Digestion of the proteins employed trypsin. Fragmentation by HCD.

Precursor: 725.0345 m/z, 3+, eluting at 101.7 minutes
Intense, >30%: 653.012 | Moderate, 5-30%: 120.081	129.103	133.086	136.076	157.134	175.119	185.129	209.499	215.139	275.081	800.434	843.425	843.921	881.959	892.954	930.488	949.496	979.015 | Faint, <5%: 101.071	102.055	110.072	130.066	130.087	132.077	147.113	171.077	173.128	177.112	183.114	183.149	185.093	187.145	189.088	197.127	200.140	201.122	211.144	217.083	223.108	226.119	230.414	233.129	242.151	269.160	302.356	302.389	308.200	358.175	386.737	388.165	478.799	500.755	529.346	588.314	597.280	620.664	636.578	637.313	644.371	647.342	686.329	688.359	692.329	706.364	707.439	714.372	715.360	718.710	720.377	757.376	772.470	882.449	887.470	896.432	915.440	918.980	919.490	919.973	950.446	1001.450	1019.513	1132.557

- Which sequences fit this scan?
  SEPPYPQEMSALAKDLIQR
Estimated confidence: 0.99

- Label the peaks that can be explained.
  {"653.012": "y17(3+)", "979.015": "y17(2+)", "800.434": "y14(2+)", "136.076": "immonium Y", "930.488": "y16(2+)", "175.119": "y1", "881.959": "y15(2+)", "644.371": "y5", "217.083": "b2", "620.664": "y16(3+)", "189.088": "a2", "772.470": "y6", "102.055": "immonium E", "358.175": "internal PPY", "386.737": "y6(2+)", "478.799": "y8(2+)", "101.071": "immonium Q", "529.346": "y4"}